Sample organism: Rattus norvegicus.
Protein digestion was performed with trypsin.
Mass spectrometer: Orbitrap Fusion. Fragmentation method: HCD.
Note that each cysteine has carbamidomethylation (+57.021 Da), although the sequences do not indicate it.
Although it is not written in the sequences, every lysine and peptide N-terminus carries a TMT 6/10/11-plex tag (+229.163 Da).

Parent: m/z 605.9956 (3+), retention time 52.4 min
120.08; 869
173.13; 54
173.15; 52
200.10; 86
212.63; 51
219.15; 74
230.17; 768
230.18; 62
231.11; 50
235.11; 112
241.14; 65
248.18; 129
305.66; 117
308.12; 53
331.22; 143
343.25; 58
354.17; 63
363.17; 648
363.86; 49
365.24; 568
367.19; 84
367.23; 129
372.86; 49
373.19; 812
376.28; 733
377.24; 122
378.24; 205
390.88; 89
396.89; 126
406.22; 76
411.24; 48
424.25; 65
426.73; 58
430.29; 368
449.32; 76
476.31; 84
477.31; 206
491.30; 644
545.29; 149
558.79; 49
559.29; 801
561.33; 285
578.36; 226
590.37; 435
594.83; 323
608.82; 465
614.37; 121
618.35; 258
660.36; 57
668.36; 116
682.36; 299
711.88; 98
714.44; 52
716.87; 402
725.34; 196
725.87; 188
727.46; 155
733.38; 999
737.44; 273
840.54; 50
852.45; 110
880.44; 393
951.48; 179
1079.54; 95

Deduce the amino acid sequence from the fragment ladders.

In neutral form, the 3+ precursor at m/z 605.9956 has a mass of 1814.965 Da.

y series, C-terminal residue first, counted from water plus a proton (19.018):
y1 376.28: +357.26 = K(+229.16)
y2 491.30: +115.02 = D
y3 590.37: +99.07 = V
y4 737.44: +147.07 = F
Final y -> MH+: 1078.53 = residues left unassigned

We read the b series from the N-terminus, starting from a proton (1.007):
b1 331.22: +330.21 = T with the terminal +229.16
b2 430.29: +99.07 = V
b3 561.33: +131.04 = M
b4 618.35: +57.02 = G
b5 733.38: +115.03 = D
b6 880.44: +147.06 = F
b7 951.48: +71.04 = A
b8 1079.54: +128.06 = Q

The peptide that matches is TVMGDFAQFVDK, with a calculated mass of 1814.964 Da.

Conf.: secure, 99%
Explained peaks:
ion	m/z
b5	733.38
imm. F	120.08
whole tag	230.17
y1	376.28
y2	491.30
y3	590.37
b6	880.44
b2	430.29
b3	561.33
y4	737.44
b4	618.35
b7	951.48
b1	331.22
a6	852.45
b8	1079.54
y5-H2O(2+)	424.25